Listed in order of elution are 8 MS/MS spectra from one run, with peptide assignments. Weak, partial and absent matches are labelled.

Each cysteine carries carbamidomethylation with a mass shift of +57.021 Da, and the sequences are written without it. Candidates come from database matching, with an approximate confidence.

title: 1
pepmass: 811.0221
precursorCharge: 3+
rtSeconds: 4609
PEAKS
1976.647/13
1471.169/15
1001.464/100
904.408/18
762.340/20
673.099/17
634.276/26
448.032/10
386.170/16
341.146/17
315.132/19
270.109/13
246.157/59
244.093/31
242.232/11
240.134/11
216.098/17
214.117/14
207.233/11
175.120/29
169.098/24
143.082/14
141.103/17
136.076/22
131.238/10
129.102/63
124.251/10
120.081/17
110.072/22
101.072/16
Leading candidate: GDAAAAGEAGADEAGSQPAAQSEGDAR as its M+1 isotope
Assignment confidence: 90%
Calculated mass: 2429.0327 Da
From protein: Pseudouridine synthase (L490_3082, A0ABR4R904)
Position in protein: 51-77
Fragment ions:
1001.464: y10+
246.157: y2+
244.093: b3+
175.120: y1+
634.276: y6+
169.098: internal-PA
762.340: y7+
315.132: b4+
904.408: y9+
141.103: internal-PA-CO
216.098: a3+
101.072: immonium Q
386.170: b5+
143.082: internal-AA
214.117: internal-AAA
240.134: internal-PAA

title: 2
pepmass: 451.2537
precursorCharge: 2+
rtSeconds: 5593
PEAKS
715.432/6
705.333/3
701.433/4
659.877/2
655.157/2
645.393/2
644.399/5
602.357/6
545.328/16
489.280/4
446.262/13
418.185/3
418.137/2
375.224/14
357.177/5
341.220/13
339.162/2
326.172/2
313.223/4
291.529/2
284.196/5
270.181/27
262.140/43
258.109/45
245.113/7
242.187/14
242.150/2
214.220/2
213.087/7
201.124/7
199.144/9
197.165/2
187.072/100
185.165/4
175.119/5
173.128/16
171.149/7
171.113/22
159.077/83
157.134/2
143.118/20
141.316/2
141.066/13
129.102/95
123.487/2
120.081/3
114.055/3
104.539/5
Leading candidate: DAAVVALKD
Assignment confidence: 99%
Calculated mass: 900.4916 Da
From protein: Tripartite tricarboxylate transporter family receptor (L490_3873, A0ABR4RAC9)
Position in protein: 274-282
Fragment ions:
187.072: b2+
159.077: a2+
258.109: b3+
262.140: y2+
270.181: internal-AVV
171.113: internal-AV
143.118: internal-AV-CO
545.328: y5+
242.187: internal-LK
375.224: y3+
446.262: y4+
341.220: internal-AAVV
199.144: internal-VV
171.149: internal-VV-CO
245.113: y2-NH3+
715.432: y7+
284.196: internal-VAL
357.177: b4+
644.399: y6+
313.223: internal-ALK
242.150: internal-AAV

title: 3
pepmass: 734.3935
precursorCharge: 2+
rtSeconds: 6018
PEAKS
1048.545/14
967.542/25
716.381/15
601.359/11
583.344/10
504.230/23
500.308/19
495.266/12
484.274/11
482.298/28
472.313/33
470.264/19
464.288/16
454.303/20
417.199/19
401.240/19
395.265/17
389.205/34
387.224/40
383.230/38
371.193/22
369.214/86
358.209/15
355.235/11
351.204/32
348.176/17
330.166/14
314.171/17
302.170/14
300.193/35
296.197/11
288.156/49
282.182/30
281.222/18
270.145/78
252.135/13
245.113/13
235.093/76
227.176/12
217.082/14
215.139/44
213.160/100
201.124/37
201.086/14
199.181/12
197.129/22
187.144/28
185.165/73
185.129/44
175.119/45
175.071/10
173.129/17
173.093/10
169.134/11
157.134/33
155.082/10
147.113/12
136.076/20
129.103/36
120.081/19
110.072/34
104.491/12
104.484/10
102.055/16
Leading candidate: LAEADPVLYHGPGK as its M+1 isotope
Assignment confidence: 50%
Lower-ranked matches: none of these 50%
Fragment ions:
185.129: b2+
129.103: y1-H2O+
110.072: immonium H
157.134: a2+
967.542: y9+
136.076: immonium Y
314.171: b3+
102.055: immonium E
358.209: y4+
147.113: y1+
495.266: y5+
484.274: y9++

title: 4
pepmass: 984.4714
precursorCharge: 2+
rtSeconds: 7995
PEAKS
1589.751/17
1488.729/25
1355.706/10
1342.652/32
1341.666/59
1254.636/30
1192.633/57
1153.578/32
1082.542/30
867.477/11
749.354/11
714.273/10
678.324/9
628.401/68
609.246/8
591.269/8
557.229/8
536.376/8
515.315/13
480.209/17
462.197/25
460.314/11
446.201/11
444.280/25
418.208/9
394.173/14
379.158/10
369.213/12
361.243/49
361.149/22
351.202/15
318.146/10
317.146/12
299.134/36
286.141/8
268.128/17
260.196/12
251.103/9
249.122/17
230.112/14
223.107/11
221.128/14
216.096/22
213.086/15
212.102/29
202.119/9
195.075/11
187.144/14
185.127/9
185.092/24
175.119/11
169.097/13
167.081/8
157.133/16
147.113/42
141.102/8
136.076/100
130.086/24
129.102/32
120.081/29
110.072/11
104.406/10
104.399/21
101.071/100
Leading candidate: YSQTFSTAD(-18.01)DNQPAVTIK
Assignment confidence: 45%
Lower-ranked matches: YSQTFSTADD(-18.01)NQPAVTIK 45%
The fragments leave the site open.
From protein: Chaperone protein DnaK (dnaK, Q7WGI4)
Position in protein: 423-440
Fragment ions, assuming the first:
101.071: immonium Q
136.076: immonium Y
628.401: y6+
1341.666: y13+
361.243: y3+
147.113: y1+
299.134: internal-SQT-H2O
129.102: y1-H2O+
1153.578: y11+
1254.636: y12+
1082.542: y10+
120.081: immonium F
212.102: internal-QT-H2O
462.197: b4-H2O+
1488.729: y14+
130.086: y1-NH3+
361.149: b3-H2O+
216.096: internal-SQ
480.209: b4+
249.122: internal-TF
1589.751: y15+
221.128: internal-TF-CO
230.112: internal-QT
169.097: internal-PA
369.213: internal-PAVT
260.196: y2+
317.146: internal-SQT
223.107: a2+
460.314: y4+
379.158: b3+
251.103: b2+
202.119: internal-QT-CO
141.102: internal-PA-CO

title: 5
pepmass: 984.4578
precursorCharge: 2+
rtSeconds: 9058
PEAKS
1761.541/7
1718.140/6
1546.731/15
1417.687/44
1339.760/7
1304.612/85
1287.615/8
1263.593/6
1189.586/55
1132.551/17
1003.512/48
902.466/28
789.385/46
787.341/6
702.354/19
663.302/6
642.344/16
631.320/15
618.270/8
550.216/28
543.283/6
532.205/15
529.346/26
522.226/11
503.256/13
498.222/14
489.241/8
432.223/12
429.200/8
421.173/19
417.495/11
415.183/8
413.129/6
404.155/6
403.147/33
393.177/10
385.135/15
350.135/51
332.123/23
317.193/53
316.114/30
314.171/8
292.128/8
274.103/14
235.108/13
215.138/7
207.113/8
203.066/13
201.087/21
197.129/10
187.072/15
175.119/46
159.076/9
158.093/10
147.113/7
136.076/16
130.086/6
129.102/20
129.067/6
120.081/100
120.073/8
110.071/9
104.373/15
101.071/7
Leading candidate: FSDAEIDGETLSAQADAAR as its M+1 isotope
Assignment confidence: 99%
Calculated mass: 1965.8916 Da
From protein: Chromosome partition protein Smc (smc, A0ABR4RM07)
Position in protein: 829-847
Fragment ions:
120.081: immonium F
1304.612: y13+
1189.586: y12+
317.193: y3+
350.135: b3+
1003.512: y10+
175.119: y1+
789.385: y8+
1417.687: y14+
403.147: internal-SDAE
316.114: internal-DAE
550.216: b5+
902.466: y9+
332.123: b3-H2O+
201.087: internal-AE
421.173: b4+
702.354: y7+
1132.551: y11+
187.072: internal-DA
631.320: y6+
1546.731: y15+
532.205: b5-H2O+
274.103: internal-SDA
503.256: y5+
203.066: internal-SD
235.108: b2+
432.223: y4+
197.129: internal-TL-H2O
393.177: a4+
158.093: y1-NH3+
159.076: internal-SA
207.113: a2+
429.200: internal-DAEI
415.183: internal-EIDG
314.171: internal-AEI
215.138: internal-TL
101.071: immonium Q
663.302: b6+

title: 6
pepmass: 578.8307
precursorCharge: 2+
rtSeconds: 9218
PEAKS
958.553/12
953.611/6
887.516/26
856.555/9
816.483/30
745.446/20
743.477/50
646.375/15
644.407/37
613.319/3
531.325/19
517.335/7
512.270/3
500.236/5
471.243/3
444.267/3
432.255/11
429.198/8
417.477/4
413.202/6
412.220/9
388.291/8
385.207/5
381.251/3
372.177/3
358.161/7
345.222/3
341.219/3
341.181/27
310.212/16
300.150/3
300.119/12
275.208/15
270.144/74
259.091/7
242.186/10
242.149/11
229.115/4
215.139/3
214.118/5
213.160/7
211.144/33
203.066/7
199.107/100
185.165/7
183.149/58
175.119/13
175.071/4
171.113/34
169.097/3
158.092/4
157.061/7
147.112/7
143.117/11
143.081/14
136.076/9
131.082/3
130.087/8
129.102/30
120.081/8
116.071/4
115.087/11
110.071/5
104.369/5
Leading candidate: (+27.99)-AVAAAVEELKK
Assignment confidence: 85%
Lower-ranked matches: none of these 15%
Calculated mass: 1155.6499 Da
From protein: Chaperonin GroEL (groEL, Q7WNS4)
Position in protein: 123-133
Fragment ions:
199.107: b2+
270.144: b3+
171.113: a2+
129.102: y1-H2O+
816.483: y7+
341.181: b4+
887.516: y8+
745.446: y6+
646.375: y5+
275.208: y2+
143.081: internal-AA
958.553: y9+
242.149: a3+
115.087: internal-AA-CO
242.186: internal-LK
412.220: b5+
130.087: y1-NH3+
388.291: y3+
429.198: internal-AVEE
358.161: internal-VEE
517.335: y4+
259.091: internal-EE
147.112: y1+
214.118: internal-AAA
372.177: internal-EEL
471.243: internal-VEEL
444.267: y8++

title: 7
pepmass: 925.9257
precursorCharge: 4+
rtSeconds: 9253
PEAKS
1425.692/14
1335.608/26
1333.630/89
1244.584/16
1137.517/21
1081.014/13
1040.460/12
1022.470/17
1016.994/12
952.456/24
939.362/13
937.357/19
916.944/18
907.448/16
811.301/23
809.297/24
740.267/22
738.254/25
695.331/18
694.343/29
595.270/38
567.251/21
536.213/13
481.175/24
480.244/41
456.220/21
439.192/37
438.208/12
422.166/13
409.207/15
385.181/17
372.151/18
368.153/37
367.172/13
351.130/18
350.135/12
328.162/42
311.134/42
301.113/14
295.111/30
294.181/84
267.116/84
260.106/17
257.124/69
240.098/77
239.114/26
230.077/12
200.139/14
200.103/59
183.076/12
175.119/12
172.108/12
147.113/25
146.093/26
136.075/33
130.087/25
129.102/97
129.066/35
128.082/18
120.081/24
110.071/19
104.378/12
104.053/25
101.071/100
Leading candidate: MYADM(+15.99)QAQQQAQQQQAADNAKPVDDNVVDADFK as its M+3 isotope
Assignment confidence: 45%
Lower-ranked matches: MYADM(+15.99)QAQQQAQQQ(+0.98)QAADNAKPVDDNVVDADFK as its M+2 isotope 15%; MYADM(+15.99)QAQQQAQQQQ(+0.98)AADNAKPVDDNVVDADFK as its M+2 isotope 15%; MYADM(+15.99)QAQQQAQ(+0.98)QQQAADNAKPVDDNVVDADFK as its M+2 isotope 5%; none of these 20%
A deamidated peptide is hard to tell from a heavier isotope of the unmodified one.
Fragment ions, assuming the first:
101.071: immonium Q
129.102: y1-H2O+
1333.630: y12+
294.181: y2+
267.116: a2+
328.162: internal-QAQ
480.244: y4+
595.270: y5+
136.075: immonium Y
295.111: b2+
694.343: y6+
130.087: y1-NH3+
104.053: immonium M
147.113: y1+
738.254: b6-H2O+
952.456: y18++
120.081: immonium F
481.175: b4+
809.297: b7-H2O+
1137.517: y10+
456.220: internal-QAQQ
937.357: b8-H2O+
372.151: internal-AADN
916.944: y17++
385.181: internal-QQQ
1022.470: y9+
907.448: y8+
409.207: y3+
301.113: internal-ADN
350.135: internal-YAD

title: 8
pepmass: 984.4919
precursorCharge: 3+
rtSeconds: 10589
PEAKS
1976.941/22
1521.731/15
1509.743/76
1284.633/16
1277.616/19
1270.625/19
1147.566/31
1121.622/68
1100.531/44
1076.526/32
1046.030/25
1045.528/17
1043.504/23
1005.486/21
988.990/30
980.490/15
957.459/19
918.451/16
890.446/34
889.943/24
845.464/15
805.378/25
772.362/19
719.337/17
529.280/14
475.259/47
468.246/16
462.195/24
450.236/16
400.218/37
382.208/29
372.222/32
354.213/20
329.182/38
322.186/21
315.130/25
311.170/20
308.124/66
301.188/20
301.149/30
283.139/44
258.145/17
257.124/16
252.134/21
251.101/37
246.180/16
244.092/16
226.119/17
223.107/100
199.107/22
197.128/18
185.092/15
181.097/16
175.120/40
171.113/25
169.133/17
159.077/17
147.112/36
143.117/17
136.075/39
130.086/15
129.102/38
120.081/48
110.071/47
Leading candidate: AATGVFGDAALPTPTAPQHAASLGASDATAGR as its M+1 isotope
Assignment confidence: 90%
Calculated mass: 2949.4581 Da
From protein: Ribonucleoside-diphosphate reductase subunit beta (L490_4200, A0ABR4RJ56)
Position in protein: 31-62
Fragment ions:
1509.743: y16+
120.081: immonium F
475.259: y5+
110.071: immonium H
283.139: b4-H2O+
175.120: y1+
329.182: internal-ATGV
400.218: b5+
890.446: y19++ M+1
372.222: a5+
1076.526: y12+
1147.566: y13+
988.990: y21++
301.149: b4+
382.208: b5-H2O+
805.378: y9+
315.130: internal-GDAA
1046.030: y22++ M+1
889.943: y19++
1976.941: y21+
1005.486: y11+
772.362: b9-H2O+
226.119: b3-H2O+
258.145: internal-TGV
719.337: b8+
1045.528: y22++
1284.633: y14+
244.092: internal-GDA
918.451: y10+
468.246: internal-PTPTA
980.490: y21-NH3++
529.280: b6-H2O+

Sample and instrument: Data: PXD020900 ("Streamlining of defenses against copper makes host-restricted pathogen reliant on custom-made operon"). Biological source: Bordetella bronchiseptica. Recorded for this sample: material: cells; medium: Stainer-Scholte medium. The proteins had been digested by trypsin. The data come from Q Exactive.